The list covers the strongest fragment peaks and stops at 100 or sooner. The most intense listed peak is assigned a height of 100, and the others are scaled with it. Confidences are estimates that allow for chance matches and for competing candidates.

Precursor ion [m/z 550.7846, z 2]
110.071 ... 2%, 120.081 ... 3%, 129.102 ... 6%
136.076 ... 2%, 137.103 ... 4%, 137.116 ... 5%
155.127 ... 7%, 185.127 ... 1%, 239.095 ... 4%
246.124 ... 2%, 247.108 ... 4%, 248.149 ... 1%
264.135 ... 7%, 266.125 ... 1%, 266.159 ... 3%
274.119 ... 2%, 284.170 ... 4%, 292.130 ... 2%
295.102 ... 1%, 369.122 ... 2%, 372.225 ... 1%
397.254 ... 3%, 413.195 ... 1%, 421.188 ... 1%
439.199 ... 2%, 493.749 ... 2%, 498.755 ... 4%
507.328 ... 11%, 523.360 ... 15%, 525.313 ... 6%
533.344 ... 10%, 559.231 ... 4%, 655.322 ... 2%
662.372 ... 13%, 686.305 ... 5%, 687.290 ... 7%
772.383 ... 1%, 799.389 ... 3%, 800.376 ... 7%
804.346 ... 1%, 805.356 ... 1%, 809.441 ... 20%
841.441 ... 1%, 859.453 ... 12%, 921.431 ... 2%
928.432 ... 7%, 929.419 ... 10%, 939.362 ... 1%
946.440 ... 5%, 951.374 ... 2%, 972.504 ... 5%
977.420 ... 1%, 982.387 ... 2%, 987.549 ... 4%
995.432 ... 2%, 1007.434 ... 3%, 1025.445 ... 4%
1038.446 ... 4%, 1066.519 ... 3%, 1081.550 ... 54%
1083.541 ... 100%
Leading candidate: QYFHQLEK[Label:13C(6)15N(2)]
Confidence: 0.99
Modified residues: a heavy SILAC label on K8 | Elemental formula: C45[13C]6H73N11[15N]2O14 | Calculated monoisotopic mass: 1099.5542 Da | Mass error: +0.4 ppm | Explained intensity: 34% | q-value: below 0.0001 | Species: Homo sapiens | Observed mass: 1099.555 Da | Order taken from the database: none
Fragment ions: 155.127 is y1, 284.170 is y2, 397.254 is y3, 525.313 is y4, 662.372 is y5, 809.441 is y6, 972.504 is y7, 292.130 is b2, 439.199 is b3, 946.440 is b7, 137.116 is y1-H2O, 266.159 is y2-H2O, 274.119 is b2-H2O, 421.188 is b3-H2O, 559.231 is b4-NH3, 686.305 is b5-H2O, 687.290 is b5-NH3, 799.389 is b6-H2O, 800.376 is b6-NH3, 928.432 is b7-H2O, 929.419 is b7-NH3, 264.135 is a2, 413.195 is int. FHQ, 110.071 is imm(H), 120.081 is imm(F), 136.076 is imm(Y)

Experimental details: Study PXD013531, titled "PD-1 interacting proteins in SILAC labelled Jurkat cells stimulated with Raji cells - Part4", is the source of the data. The origin of the sample is Homo sapiens. The sample: strain: Jurkat T cells with heavy-labelled Raji B cells; material: PD-1-OST affinity-purified complexes from cell lysate; extract: Strep-Tactin affinity purification. Protease for the digest: trypsin. MS instrument: Orbitrap Fusion Lumos. Fragment m/z values are singly charged equivalents where a charge could be assigned, and as recorded otherwise.